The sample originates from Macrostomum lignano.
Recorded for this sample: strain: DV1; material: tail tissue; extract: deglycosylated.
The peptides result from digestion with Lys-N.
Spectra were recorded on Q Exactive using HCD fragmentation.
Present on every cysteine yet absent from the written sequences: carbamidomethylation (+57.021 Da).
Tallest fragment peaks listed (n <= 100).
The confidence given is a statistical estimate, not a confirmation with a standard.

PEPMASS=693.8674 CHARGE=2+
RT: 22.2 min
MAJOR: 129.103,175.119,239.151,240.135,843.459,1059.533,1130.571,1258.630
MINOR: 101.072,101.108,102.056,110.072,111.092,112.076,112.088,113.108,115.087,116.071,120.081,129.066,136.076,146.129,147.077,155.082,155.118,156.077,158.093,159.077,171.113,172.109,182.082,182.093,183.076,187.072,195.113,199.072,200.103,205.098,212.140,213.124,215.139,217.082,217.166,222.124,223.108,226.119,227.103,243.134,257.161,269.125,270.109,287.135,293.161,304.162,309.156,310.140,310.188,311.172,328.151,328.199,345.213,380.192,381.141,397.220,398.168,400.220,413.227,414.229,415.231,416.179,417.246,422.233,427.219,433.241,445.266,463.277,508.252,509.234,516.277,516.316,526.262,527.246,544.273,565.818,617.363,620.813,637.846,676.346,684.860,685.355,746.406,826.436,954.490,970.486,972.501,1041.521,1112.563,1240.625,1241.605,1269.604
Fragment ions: 175.119 = y1, 304.162 = y2, 417.246 = y3, 516.316 = y4, 617.363 = y5, 746.406 = y6, 843.459 = y7, 422.233 = y7^2+, 972.501 = y8, 1059.533 = y9, 1130.571 = y10, 1258.630 = y11, 257.161 = b2, 328.199 = b3, 415.231 = b4, 544.273 = b5, 970.486 = b9, 158.093 = y1-17, 287.135 = y2-17, 400.220 = y3-17, 826.436 = y7-17, 413.227 = y7-18^2+, 954.490 = y8-18, 1041.521 = y9-18, 1112.563 = y10-18, 1240.625 = y11-18, 1241.605 = y11-17, 620.813 = y11-18^2+, 239.151 = b2-18, 240.135 = b2-17, 310.188 = b3-18, 311.172 = b3-17, 397.220 = b4-18, 526.262 = b5-18, 527.246 = b5-17, 101.108 = a1, 516.277 = a5, 684.860 = prec-18^2+, 685.355 = prec-17^2+, 159.077 = AS internal, 172.109 = QA-28 internal, 199.072 = SE-18 internal, 200.103 = QA internal, 215.139 = IE-28 internal, 217.082 = SE internal, 227.103 = EP internal, 243.134 = IE internal, 310.140 = PET-18 internal, 328.151 = PET internal, 416.179 = QASE internal, 427.219 = PETV internal, 101.072 = immonium Q, 102.056 = immonium E, 112.088 = immonium R-17
Top hit: KQASEPETVIER, 0.99
Modifications: none
Molecular formula: C58H99N17O22
Calculated mass: 1385.7151 Da
Error: +3.7 ppm
Matched intensity: 66%
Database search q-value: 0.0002
Measured neutral mass: 1385.720 Da
Order taken from the database: none